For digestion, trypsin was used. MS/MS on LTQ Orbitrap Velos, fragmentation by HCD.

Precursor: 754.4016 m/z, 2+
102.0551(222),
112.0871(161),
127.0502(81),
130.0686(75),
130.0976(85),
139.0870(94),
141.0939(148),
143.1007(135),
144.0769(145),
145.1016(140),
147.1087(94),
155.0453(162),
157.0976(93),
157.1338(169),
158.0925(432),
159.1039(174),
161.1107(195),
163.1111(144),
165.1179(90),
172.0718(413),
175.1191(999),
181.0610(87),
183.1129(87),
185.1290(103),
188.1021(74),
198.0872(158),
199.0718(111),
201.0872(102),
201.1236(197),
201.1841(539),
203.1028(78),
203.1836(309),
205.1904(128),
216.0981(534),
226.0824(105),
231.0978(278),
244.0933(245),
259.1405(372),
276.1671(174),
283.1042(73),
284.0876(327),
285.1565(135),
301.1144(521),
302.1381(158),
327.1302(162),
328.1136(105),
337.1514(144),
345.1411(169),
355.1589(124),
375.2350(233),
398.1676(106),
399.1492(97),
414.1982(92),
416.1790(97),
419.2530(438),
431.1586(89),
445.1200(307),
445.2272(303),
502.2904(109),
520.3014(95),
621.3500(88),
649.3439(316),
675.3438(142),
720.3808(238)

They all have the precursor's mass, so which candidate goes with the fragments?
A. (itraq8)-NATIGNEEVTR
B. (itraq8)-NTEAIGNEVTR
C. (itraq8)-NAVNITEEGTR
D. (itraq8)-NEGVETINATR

B.

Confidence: high
Matched peaks:
175.1191,y1
276.1671,y2
375.2350,y3
675.3438,y6
419.2530,b1
520.3014,b2
649.3439,b3
720.3808,b4
158.0925,y1-NH3
259.1405,y2-NH3
502.2904,b2-H2O
621.3500,a3
283.1042,int. GNE-H2O
285.1565,int. IGN
301.1144,int. GNE
302.1381,int. TEA
414.1982,int. IGNE
102.0551,imm. E
112.0871,imm. R-NH3